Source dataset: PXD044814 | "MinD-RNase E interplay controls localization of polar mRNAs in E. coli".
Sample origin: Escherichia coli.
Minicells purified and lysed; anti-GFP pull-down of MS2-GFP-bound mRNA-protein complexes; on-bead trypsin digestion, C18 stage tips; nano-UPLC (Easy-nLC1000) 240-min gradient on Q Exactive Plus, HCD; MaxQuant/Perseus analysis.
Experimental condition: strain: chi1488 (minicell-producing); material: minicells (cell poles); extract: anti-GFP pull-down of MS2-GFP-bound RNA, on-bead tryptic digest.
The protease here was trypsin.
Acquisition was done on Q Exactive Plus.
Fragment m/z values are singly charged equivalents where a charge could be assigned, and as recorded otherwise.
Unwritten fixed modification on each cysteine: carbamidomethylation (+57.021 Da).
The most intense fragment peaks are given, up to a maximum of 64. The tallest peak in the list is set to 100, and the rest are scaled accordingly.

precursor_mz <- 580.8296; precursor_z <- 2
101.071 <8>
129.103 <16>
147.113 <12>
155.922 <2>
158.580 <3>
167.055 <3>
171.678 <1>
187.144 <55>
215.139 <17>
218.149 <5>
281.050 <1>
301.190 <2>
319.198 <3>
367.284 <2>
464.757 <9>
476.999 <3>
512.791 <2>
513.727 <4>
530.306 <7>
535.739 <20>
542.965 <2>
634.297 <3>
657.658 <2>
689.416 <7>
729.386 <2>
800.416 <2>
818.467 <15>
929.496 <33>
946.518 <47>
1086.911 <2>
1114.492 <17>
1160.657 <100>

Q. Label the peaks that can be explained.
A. 1160.657 [p] | 187.144 [a2] | 946.518 [y8] | 929.496 [y8-NH3] | 215.139 [b2] | 129.103 [y1-H2O] | 818.467 [y7] | 147.113 [y1] | 464.757 [y8-H2O++] | 101.071 [Imm-Q] | 689.416 [y6] | 530.306 [y9++] | 218.149 [y2] | 319.198 [y3] | 729.386 [b6] | 301.190 [y3-H2O]

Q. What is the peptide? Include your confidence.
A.
1. TLQEEKITAK (0.99)